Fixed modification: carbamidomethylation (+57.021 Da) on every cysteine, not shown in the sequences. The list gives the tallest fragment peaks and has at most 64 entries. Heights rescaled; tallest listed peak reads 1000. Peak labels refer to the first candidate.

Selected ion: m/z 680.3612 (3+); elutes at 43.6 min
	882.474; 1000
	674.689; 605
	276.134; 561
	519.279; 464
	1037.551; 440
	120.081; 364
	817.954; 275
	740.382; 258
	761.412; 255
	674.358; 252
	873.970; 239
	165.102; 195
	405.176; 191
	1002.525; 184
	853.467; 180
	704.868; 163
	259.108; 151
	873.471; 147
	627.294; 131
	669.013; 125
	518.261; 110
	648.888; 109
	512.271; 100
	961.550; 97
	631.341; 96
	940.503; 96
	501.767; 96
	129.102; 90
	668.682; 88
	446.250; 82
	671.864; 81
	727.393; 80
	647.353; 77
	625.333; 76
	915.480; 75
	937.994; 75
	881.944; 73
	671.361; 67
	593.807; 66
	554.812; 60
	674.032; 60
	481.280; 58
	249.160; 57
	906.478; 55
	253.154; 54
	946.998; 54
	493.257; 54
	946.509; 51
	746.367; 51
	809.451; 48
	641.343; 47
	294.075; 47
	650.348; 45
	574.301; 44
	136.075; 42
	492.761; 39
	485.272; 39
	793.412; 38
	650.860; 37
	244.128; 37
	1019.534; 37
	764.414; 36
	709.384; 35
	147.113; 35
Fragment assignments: 882.47 is y15++, 674.69 is precursor-NH3+++, 276.13 is b2, 519.28 is y9++, 1037.55 is y9, 120.08 is immonium F, 817.95 is y14++, 740.38 is y6, 761.41 is y13++, 674.36 is precursor-H2O+++, 873.97 is y15-H2O++ 13C, 405.18 is b3, 1002.53 is b8, 853.47 is y7, 704.87 is y12++, 259.11 is b2-NH3, 873.47 is y15-H2O++, 627.29 is y5, 518.26 is b4, 512.27 is y4, 631.34 is b5, 940.50 is y8, 501.77 is b8++, 129.10 is y1-H2O, 647.35 is y11++, 593.81 is b10++, 493.26 is b8-NH3++, 946.51 is y16++, 746.37 is b6, 641.34 is b11-H2O++, 650.35 is b11++, 574.30 is y10-H2O++, 136.08 is immonium Y, 492.76 is b8-H2O++, 485.27 is internal LDKQ, 244.13 is internal DK, 1019.53 is y9-H2O, 147.11 is y1
Top candidate: FQELLDKQPSLLDYTTK [firm, 99%]
Mods: none
Chemical formula: C93H147N21O30
Explained intensity: 79%
Order not shown by the fragments: K7-Q8, Y14-T16

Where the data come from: Experimental condition: run type: standard. The experiment used HCD for fragmentation. Sample: chemically synthesised peptides.